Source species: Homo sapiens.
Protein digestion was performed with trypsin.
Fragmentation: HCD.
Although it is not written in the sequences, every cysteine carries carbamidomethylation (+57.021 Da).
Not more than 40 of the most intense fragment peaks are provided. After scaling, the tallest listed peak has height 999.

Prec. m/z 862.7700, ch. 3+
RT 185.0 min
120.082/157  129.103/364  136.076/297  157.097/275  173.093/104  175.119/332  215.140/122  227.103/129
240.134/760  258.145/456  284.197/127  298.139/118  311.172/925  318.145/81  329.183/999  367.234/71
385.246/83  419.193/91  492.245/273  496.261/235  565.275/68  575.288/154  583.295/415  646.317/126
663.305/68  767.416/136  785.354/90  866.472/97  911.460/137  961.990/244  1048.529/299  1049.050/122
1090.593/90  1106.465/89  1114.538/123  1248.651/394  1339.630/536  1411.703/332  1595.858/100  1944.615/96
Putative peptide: [Carbamyl]-LTAYTATPEAIYGTSHVAISPSHR
Probability: 99%
Mods: carbamylation on the N-terminus | Theoretical neutral mass: 2585.2874 Da | Error: +0.3 ppm | Explained intensity: 78% | Source protein: Leucine--tRNA ligase, mitochondrial (LARS2, Q15031) | Location: 296-319 | Organism: Homo sapiens | Observed mass: 2585.288 Da
Peak labels:
m/z 129.103: a1
m/z 136.076: imm. Y
m/z 157.097: b1
m/z 173.093: internal TA
m/z 175.119: y1
m/z 227.103: internal PE
m/z 240.134: b2-18
m/z 258.145: b2
m/z 284.197: internal VAI
m/z 298.139: internal PEA
m/z 311.172: b3-18
m/z 329.183: b3
m/z 492.245: b4
m/z 496.261: y4
m/z 565.275: y5-18
m/z 575.288: b5-18
m/z 583.295: y5
m/z 646.317: b6-18
m/z 767.416: y7
m/z 866.472: y8
m/z 911.460: y17^2+
m/z 961.990: y18^2+
m/z 1090.593: y10
m/z 1248.651: y12
m/z 1411.703: y13